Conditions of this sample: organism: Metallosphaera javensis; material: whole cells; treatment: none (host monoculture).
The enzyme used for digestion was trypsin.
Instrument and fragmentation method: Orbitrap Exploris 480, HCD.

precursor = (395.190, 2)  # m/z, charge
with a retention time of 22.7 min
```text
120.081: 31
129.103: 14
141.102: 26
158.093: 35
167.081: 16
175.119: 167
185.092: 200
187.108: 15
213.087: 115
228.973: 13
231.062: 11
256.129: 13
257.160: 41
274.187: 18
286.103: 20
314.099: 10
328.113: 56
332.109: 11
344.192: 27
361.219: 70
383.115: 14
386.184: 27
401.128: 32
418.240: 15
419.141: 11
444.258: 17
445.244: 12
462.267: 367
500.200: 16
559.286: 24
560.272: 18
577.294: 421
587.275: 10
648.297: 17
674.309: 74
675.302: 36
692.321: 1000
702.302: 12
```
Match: PDDTSVR, probability 99%
Modifications: none | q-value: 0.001 | Neutral mass: 788.365 Da
Fragment matches:
- y6+, 692.321
- y5+, 577.294
- y4+, 462.267
- a2+, 185.092
- y1+, 175.119
- b2+, 213.087
- y6-H2O+, 674.309
- y3+, 361.219
- b3+, 328.113
- y2-NH3+, 257.160
- y1-NH3+, 158.093
- y3-NH3+, 344.192
- parent-H2O++, 386.184
- y5-H2O+, 559.286
- y5-NH3+, 560.272
- y2+, 274.187
- y4-H2O+, 444.258
- int SV, 187.108
- y4-NH3+, 445.244
- int DDT, 332.109
- int DDTS, 419.141
- int DD, 231.062
- int DDT-H2O, 314.099